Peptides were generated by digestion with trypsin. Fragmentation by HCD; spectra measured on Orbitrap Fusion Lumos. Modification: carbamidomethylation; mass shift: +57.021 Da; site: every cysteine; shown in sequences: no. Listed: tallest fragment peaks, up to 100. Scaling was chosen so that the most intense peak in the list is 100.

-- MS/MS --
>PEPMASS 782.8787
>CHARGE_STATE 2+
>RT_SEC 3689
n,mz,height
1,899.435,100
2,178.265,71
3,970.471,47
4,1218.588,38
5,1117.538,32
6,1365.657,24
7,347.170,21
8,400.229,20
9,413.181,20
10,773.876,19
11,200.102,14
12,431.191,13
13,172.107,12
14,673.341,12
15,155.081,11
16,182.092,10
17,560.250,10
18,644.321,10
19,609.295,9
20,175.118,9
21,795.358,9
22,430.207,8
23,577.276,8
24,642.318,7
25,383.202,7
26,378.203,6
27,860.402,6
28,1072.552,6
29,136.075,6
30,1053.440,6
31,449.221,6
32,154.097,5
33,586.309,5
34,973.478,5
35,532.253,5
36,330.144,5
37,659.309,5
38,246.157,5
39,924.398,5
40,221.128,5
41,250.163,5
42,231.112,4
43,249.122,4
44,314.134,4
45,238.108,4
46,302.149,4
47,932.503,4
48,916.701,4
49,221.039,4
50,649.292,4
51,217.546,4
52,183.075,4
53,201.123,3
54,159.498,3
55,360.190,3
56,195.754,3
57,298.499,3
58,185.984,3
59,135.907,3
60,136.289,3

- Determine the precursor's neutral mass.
  1563.743 Da, where the mass equals 2 times (m/z − 1.00728).

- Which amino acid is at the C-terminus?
  Arginine, R.

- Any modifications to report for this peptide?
  No reportable modification.

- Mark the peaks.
  y1+ 175.118; y3+ 400.229; y4+ 586.309; y5+ 673.341; y7+ 899.435; y8+ 970.471; y9+ 1117.538; y10+ 1218.588; y11+ 1365.657; b2+ 200.102; b3+ 347.170; y3-NH3+ 383.202; b2-H2O+ 182.092; b2-NH3+ 183.075; b3-NH3+ 330.144; b4-H2O+ 430.207; b4-NH3+ 431.191; b5-H2O+ 577.276; b6-NH3+ 649.292; a2+ 172.107; prec-H2O++ 773.876; internal FT-CO 221.128; internal FT-H2O 231.112; internal FT 249.122; internal PES 314.134

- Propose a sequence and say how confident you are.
  QAFTFAPESWPQR (secure)